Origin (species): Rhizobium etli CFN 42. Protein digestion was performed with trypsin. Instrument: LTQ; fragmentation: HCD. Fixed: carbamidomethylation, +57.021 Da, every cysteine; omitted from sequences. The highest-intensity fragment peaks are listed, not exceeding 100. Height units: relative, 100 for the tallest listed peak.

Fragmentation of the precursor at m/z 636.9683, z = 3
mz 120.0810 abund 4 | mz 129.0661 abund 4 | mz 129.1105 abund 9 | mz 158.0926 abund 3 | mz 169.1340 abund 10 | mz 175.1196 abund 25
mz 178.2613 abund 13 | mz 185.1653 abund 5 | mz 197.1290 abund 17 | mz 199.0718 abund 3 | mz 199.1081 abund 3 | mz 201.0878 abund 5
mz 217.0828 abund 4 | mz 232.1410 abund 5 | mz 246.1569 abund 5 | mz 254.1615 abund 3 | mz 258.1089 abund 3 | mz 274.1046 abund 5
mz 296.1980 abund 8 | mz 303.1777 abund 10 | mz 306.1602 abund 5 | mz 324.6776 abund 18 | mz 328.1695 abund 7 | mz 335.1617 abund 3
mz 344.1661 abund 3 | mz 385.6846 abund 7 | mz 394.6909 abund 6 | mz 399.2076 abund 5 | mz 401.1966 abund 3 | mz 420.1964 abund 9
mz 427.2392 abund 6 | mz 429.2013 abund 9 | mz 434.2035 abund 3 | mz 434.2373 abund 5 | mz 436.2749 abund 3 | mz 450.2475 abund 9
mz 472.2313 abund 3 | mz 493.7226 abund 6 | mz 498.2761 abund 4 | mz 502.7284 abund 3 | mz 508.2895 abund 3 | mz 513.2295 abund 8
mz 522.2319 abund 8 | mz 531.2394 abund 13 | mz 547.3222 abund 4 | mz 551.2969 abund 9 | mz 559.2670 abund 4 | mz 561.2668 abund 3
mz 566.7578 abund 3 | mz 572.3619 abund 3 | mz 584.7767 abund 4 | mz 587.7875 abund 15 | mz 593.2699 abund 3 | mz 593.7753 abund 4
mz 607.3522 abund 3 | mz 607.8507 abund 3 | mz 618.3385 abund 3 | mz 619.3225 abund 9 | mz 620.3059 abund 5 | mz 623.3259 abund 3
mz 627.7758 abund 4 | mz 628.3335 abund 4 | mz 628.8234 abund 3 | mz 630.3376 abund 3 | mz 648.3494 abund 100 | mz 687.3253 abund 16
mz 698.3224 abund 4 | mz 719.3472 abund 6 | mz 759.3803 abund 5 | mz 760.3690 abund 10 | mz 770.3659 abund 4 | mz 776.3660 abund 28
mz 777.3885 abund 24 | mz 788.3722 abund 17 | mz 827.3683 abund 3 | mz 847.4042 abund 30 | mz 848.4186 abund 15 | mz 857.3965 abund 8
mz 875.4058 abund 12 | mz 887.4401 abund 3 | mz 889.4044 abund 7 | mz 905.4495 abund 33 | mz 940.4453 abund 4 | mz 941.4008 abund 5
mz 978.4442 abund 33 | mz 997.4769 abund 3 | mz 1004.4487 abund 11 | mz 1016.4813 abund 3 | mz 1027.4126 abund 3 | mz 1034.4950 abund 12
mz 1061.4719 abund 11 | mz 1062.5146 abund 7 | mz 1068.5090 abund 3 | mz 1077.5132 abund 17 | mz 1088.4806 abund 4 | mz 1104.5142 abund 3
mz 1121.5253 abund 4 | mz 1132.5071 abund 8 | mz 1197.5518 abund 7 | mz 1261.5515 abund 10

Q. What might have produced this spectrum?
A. RPM(ox)ASQTSEGAEPTFAGR
Estimated probability: 0.99

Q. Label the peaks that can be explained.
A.
ion	m/z
F immonium	120.0810
int GA	129.0661
y1-NH3	158.0926
y1	175.1196
int SE-H2O	199.0718
int PT	199.1081
int AE	201.0878
int SE	217.0828
y2	232.1410
b2	254.1615
int EGA	258.1089
int SEG	274.1046
y3	303.1777
y6++	324.6776
b6-H2O++	335.1617
b6++	344.1661
b7-H2O++	385.6846
b7++	394.6909
b3	401.1966
b8-H2O++	429.2013
y4	450.2475
b4	472.2313
b9-H2O++	493.7226
b9++	502.7284
b10-H2O++	522.2319
b10++	531.2394
y5	551.2969
b5	559.2670
y11++	561.2668
b11++	566.7578
b6-CH4SO	623.3259
y6-H2O	630.3376
y6	648.3494
b6	687.3253
y7-H2O	759.3803
y7-NH3	760.3690
b7-H2O	770.3659
y7	777.3885
b7	788.3722
b8-H2O	857.3965
b8	875.4058
y9-H2O	887.4401
y9	905.4495
b9-CH4SO	940.4453
b10-CH4SO	997.4769
b9	1004.4487
y10-H2O	1016.4813
y10	1034.4950
b10	1061.4719
b11-CH4SO	1068.5090
a11	1104.5142
y11	1121.5253
b11	1132.5071
b12-CH4SO	1197.5518
b12	1261.5515

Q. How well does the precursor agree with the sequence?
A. With a calculated m/z of 636.9671, the error comes to +1.8 ppm.

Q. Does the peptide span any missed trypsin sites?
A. Count: 0.